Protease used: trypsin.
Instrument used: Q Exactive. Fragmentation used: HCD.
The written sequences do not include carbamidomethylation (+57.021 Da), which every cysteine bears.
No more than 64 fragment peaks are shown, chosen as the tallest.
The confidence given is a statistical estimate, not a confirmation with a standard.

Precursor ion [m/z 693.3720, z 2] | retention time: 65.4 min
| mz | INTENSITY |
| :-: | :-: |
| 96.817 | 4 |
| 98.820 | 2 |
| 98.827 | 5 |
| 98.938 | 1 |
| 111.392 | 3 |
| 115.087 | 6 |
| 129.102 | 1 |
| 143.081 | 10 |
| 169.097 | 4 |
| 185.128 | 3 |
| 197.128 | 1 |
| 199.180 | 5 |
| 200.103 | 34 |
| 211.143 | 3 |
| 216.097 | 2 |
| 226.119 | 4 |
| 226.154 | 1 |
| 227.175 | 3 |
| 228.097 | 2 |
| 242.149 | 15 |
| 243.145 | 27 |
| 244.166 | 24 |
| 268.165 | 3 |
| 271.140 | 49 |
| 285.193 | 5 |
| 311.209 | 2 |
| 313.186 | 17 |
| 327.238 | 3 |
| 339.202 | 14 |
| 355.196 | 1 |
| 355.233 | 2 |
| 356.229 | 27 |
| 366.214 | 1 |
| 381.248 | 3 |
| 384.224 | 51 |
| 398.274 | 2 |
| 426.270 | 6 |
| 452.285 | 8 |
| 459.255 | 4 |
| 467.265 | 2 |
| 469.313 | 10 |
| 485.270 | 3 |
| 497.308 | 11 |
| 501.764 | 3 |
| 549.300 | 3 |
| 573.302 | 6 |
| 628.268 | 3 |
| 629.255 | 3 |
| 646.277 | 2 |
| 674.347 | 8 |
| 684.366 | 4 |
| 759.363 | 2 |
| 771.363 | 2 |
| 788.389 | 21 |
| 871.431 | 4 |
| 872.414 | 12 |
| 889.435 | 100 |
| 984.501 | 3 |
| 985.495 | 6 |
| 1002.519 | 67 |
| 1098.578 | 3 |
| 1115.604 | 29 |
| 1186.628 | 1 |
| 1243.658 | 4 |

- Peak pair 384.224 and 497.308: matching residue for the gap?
  The gap amounts to 113.084; the matching residue is leucine or isoleucine (L/I) at residue mass 113.084.

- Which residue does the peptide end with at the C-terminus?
  K = lysine.

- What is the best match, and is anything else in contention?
  AAGALITNTNSQPK (0.99)

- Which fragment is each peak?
  889.435 (y8), 1002.519 (y9), 384.224 (b5), 271.140 (b4), 200.103 (b3), 1115.604 (y10), 243.145 (a4), 356.229 (a5), 244.166 (y2), 788.389 (y7), 313.186 (int AGAL), 242.149 (int GAL), 872.414 (y8-NH3), 497.308 (b6), 469.313 (a6), 143.081 (b2), 674.347 (y6), 985.495 (y9-NH3), 115.087 (a2), 573.302 (y5), 199.180 (int LI-CO), 1243.658 (y12), 459.255 (y4), 226.119 (int QP), 871.431 (y8-H2O), 684.366 (prec-H2O^2+), 984.501 (y9-H2O), 549.300 (y10-H2O^2+), 501.764 (y9^2+), 1098.578 (y10-NH3), 185.128 (int AL), 227.175 (int LI), 355.233 (int GALI), 216.097 (int TN), 771.363 (y7-NH3), 226.154 (y2-H2O), 129.102 (y1-H2O), 366.214 (b5-H2O), 355.196 (y3-NH3)

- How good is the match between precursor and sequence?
  Since the calculated m/z is 693.3728, the error works out to -1.2 ppm.

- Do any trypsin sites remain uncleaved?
  None.